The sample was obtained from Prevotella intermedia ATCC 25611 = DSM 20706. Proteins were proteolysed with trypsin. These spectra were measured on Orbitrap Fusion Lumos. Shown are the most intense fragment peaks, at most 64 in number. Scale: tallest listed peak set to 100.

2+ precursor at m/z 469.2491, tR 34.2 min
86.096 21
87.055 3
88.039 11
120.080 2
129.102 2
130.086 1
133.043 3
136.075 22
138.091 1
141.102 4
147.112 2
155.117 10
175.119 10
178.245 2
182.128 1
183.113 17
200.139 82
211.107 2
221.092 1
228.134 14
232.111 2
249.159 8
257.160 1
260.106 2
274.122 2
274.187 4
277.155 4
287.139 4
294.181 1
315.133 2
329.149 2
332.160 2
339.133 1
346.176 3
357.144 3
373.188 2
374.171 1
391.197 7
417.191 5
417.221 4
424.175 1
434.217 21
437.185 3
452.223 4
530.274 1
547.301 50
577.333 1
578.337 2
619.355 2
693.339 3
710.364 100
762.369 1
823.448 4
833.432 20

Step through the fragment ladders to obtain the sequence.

With a charge of 2+, the precursor at m/z 469.2491 amounts to 936.484 Da as a neutral molecule.

y series, reading in from the C-terminus, initial value water plus a proton (19.018):
y1 175.119: +156.101 = R
y2 274.187: +99.068 = V
y3 434.217: +160.030 = C(+57.02)
y4 547.301: +113.084 = L/I
y5 710.364: +163.063 = Y
y6 823.448: +113.084 = L/I
How far from the last y ion to MH+? 114.04 = N

The b-ion series, read from the N-terminus, with a start of 1.007 (one proton):
b2 228.134: +227.127 = maybe A + R, or L/I + N, or Q + V; order not shown
b3 391.197: +163.063 = Y

The matched sequence, NLYLC(cam)VR, has a theoretical mass of 936.485 Da. The ladders do not distinguish L from I.

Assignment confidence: high, 99%
Ions assigned:
| m/z | ion |
|---|---|
| 86.096 | imm(L/I) |
| 87.055 | a1 |
| 133.043 | imm(C(cam)) |
| 136.075 | imm(Y) |
| 175.119 | y1 |
| 200.139 | a2 |
| 211.107 | b2-17 |
| 228.134 | b2 |
| 232.111 | internal C(cam)V-28 |
| 249.159 | internal LY-28 |
| 257.160 | y2-17 |
| 260.106 | internal C(cam)V |
| 274.122 | internal LC(cam) |
| 274.187 | y2 |
| 277.155 | internal LY |
| 373.188 | b3-18 |
| 374.171 | b3-17 |
| 391.197 | b3 |
| 417.191 | y3-17 |
| 434.217 | y3 |
| 437.185 | internal YLC(cam) |
| 530.274 | y4-17 |
| 547.301 | y4 |
| 693.339 | y5-17 |
| 710.364 | y5 |
| 823.448 | y6 |